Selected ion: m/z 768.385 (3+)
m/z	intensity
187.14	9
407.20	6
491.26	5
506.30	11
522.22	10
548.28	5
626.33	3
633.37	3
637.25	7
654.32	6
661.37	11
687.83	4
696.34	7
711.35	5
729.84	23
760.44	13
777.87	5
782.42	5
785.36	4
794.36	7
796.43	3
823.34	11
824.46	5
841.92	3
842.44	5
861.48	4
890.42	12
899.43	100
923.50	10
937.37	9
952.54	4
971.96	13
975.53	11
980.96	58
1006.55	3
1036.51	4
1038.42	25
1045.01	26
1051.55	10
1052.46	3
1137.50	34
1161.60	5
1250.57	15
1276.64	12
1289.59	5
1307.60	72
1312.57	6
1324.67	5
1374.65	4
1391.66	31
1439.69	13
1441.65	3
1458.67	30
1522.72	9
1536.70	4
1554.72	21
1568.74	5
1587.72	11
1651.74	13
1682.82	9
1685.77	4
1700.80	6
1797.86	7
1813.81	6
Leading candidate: TLKYPIEHGIITNWDDMEK - 99%
Chemical formula: C104H159N25O32S | Monoisotopic mass: 2302.1304 Da | Matched intensity: 48%
Fragment assignments: 187.14: a2+ | 407.20: y3+ | 506.30: b4+ | 522.22: y4+ | 633.37: b11++ | 637.25: y5+ | 729.84: y12++ | 785.36: y13-H2O++ | 794.36: y13++ | 890.42: y15-H2O++ | 899.43: y15++ | 937.37: y7+ | 971.96: y16-H2O++ | 980.96: y16++ | 1036.51: y17-NH3++ | 1038.42: y8+ | 1045.01: y17++ | 1441.65: y12-NH3+ | 1458.67: y12+ | 1587.72: y13+ | 1700.80: y14+ | 1797.86: y15+

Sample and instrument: Source species: Mus musculus. Protease for the digest: trypsin. The instrument used was Q Exactive.